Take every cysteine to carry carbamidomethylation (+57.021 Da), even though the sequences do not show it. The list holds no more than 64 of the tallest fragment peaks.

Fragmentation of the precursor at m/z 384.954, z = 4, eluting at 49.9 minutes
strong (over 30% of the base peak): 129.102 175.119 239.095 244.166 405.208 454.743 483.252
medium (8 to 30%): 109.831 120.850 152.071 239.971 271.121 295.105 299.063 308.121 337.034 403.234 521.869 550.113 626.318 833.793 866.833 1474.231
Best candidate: KLSNEGVMRPYSR, probable, 90%
PTMs: none
Bonds covered: 4 of 12
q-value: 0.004
Protein match: Uncharacterized protein (C3747_14g205, A0A2V2V5T3)
Protein positions: 38-50
Species: Trypanosoma cruzi
Neutral mass: 1535.787 Da
Fragment ions: 175.119: y1, 405.208: y6++, 454.743: y7++, 483.252: y8++

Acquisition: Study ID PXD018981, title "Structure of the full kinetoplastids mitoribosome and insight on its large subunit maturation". The study's record names Leishmania tarentolae and Trypanosoma cruzi cruzi. Protease: trypsin. The instrument in this experiment was Q Exactive.